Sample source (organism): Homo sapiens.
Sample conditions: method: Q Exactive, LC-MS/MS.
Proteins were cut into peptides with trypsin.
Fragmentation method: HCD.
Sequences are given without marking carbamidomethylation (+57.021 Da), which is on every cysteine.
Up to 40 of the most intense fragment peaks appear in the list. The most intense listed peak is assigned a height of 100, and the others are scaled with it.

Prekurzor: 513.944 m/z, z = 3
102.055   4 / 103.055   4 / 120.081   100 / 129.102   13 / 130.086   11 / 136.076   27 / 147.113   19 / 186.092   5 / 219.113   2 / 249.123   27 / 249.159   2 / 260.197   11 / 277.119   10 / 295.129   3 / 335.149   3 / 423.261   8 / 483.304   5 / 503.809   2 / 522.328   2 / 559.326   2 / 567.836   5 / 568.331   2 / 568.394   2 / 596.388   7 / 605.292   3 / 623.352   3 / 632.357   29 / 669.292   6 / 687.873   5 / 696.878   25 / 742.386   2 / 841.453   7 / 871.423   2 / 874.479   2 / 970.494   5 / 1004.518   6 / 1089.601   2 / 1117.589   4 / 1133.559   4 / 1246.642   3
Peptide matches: {"FEEQQRSLVYLK": 0.99}
Mods: none
Share of listed intensity explained: 79%
Protein's organism: Homo sapiens
Measured neutral mass: 1538.810 Da
Residues the ladder does not order: Q5-L8
Explained peaks:
  147.113 y1
  260.197 y2
  423.261 y3
  522.328 y4
  503.809 y8^2
  567.836 y9^2
  632.357 y10^2
  696.878 y11^2
  277.119 b2
  129.102 y1-18
  130.086 y1-17
  559.326 y9-17^2
  623.352 y10-18^2
  687.873 y11-18^2
  249.123 a2
  102.055 E immonium
  120.081 F immonium
  136.076 Y immonium